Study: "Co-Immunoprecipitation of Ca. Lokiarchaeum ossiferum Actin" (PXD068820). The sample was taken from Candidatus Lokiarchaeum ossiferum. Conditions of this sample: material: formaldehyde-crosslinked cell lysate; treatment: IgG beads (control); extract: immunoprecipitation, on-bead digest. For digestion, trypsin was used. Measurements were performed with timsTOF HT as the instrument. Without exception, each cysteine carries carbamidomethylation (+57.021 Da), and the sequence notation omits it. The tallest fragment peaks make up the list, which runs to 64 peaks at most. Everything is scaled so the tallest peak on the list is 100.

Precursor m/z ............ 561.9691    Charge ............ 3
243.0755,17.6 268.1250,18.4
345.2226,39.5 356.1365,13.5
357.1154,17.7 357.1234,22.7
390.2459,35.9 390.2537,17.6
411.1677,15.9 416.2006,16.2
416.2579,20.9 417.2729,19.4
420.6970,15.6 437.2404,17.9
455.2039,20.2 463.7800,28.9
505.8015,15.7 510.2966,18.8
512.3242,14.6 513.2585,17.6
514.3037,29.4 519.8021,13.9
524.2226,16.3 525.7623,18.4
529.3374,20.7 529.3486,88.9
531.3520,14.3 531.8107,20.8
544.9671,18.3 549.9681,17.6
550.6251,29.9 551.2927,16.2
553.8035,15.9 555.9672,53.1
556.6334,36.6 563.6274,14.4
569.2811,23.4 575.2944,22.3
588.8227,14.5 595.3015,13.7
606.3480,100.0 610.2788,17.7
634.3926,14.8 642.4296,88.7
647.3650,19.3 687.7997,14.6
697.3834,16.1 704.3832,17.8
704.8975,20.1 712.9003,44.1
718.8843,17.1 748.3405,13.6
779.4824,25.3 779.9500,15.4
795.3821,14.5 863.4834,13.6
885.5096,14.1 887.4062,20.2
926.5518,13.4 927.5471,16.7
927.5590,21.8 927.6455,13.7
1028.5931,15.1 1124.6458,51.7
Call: QMNVSPTFHLLAAVR
How sure: 0.99
Modifications: none
Precursor error: -4.3 ppm
Share of listed intensity explained: 51%
Bond coverage: 10 of 14
Protein: SDR family oxidoreductase (NEF87_001311, A0ABY6HND7)
Taxon: Candidatus Lokiarchaeum
Stretches of unproven order: Q1-M2, N3-V4, A13-R15
Fragment assignments: {"b(2)-NH3": 243.0755, "y(3)": 345.2226, "b(3)-H2O": 356.1365, "b(3)-NH3": 357.1234, "y(7)^2": 390.2459, "y(4)": 416.2579, "b(4)-H2O": 455.2039, "y(8)^2": 463.7800, "y(9)^2": 514.3037, "y(5)": 529.3486, "p-H2O^3": 555.9672, "b(10)-H2O^2": 569.2811, "y(11)^2": 606.3480, "y(6)": 642.4296, "y(12)-NH3^2": 647.3650, "y(13)-NH3^2": 704.3832, "y(13)^2": 712.9003, "y(7)": 779.4824, "b(8)-H2O": 887.4062, "y(8)": 926.5518, "y(10)": 1124.6458}